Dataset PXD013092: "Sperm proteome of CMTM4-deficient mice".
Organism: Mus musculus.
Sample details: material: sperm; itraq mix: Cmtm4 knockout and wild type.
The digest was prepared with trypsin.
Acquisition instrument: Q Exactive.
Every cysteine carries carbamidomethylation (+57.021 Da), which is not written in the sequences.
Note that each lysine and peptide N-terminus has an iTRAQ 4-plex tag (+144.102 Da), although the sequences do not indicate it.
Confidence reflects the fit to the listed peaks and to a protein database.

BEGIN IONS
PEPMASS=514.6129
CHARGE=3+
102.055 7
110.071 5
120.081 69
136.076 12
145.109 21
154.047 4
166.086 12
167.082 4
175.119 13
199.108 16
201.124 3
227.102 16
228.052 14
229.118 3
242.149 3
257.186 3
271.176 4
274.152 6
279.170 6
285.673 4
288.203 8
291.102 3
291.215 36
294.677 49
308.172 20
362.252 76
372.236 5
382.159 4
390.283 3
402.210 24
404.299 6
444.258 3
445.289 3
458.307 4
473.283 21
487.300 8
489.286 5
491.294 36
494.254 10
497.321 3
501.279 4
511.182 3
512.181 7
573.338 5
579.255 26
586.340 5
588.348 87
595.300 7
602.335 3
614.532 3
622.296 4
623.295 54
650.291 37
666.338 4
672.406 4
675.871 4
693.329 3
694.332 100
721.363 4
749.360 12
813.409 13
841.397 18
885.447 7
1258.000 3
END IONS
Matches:
#1 YWEAFLPEAK 99%
Formula: C70[13C]6H108N14[15N]2O18; Precursor error: -0.1 ppm; Matched intensity: 70%; Backbone bonds with an ion: 9 of 9; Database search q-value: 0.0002
Fragment assignments: immonium E at 102.055, immonium F at 120.081, immonium Y at 136.076, tag ion at 145.109, int. PE-CO at 199.108, int. PE at 227.102, y4-H2O²⁺ at 285.673, y1 at 291.215, y4²⁺ at 294.677, b1 at 308.172, y2 at 362.252, y3-H2O at 473.283, y3 at 491.294, b2 at 494.254, y4 at 588.348, a3 at 595.300, b3 at 623.295, a4 at 666.338, b4 at 694.332, a5 at 813.409, b5 at 841.397